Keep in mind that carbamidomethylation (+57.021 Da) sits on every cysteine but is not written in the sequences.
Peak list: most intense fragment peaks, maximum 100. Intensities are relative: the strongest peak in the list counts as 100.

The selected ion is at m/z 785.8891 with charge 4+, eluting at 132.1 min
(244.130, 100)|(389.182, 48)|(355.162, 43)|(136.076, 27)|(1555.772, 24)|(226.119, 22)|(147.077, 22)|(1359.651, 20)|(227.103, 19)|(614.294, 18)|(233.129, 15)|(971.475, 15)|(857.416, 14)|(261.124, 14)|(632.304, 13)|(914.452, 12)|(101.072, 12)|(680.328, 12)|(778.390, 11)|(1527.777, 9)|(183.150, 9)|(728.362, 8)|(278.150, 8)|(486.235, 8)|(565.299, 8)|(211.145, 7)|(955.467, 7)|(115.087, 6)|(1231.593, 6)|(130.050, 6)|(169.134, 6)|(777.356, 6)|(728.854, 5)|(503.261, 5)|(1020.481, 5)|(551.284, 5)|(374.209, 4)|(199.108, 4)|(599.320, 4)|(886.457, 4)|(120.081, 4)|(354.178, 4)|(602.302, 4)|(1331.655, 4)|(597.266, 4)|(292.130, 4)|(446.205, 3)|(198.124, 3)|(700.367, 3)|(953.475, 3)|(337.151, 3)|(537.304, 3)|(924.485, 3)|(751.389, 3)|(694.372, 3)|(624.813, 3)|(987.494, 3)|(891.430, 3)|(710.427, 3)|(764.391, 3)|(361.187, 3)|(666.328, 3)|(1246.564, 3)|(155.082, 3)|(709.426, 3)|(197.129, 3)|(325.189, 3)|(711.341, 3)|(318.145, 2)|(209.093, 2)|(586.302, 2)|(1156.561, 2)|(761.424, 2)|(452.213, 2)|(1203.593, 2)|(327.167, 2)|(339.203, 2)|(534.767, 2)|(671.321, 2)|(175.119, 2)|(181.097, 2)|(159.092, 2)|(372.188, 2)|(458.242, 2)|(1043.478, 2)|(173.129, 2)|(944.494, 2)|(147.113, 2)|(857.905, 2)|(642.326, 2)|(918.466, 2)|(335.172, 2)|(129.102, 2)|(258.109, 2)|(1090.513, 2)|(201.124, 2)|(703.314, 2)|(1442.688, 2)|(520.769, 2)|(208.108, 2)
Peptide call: IGRFGYGYGPYQPVPEQPLYPQPYQPQ as its M+1 isotope
Confidence in the match: 90%
Mods: none
Elemental formula: C150H207N35O40
Backbone bonds with an ion: 17 of 26
From protein: Statherin (STATH, P02808)
Precursor neutral mass: 3139.527 Da (M+1 peak)
Ions assigned: {"101.072": "imm(Q)", "120.081": "imm(F)", "130.050": "y1-NH3", "136.076": "imm(Y)", "147.077": "y1", "155.082": "GP internal", "169.134": "PV-CO internal", "183.150": "PL-CO internal", "197.129": "PV internal", "211.145": "PL internal", "226.119": "y2-H2O", "227.103": "y2-NH3", "233.129": "PY-CO internal", "244.130": "y2", "258.109": "EQ internal", "261.124": "PY internal", "292.130": "YQ internal", "318.145": "YGP internal", "325.189": "QPV internal", "339.203": "QPL internal", "354.178": "y3-H2O", "355.162": "y3-NH3", "372.188": "y3", "374.209": "PLY internal", "389.182": "PYQ internal", "446.205": "GPYQ internal", "452.213": "PEQP internal", "486.235": "PYQP internal", "534.767": "b10(2+)", "551.284": "PVPEQ internal", "565.299": "PEQPL internal", "599.320": "PLYPQ internal", "614.294": "PQPYQ internal", "632.304": "y5", "671.321": "b12-H2O(2+)", "680.328": "b12(2+)", "694.372": "b6", "728.362": "PEQPLY internal", "728.854": "b13(2+)", "751.389": "b7", "778.390": "b14(2+)", "857.416": "y7", "886.457": "a8", "891.430": "b16(2+)", "914.452": "b8", "955.467": "b17(2+)", "971.475": "b9", "1020.481": "y8", "1203.593": "a11", "1231.593": "b11", "1331.655": "a12", "1359.651": "b12", "1527.777": "a14", "1555.772": "b14"}

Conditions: Taxonomy: Homo sapiens. Note that fragmentation was by HCD.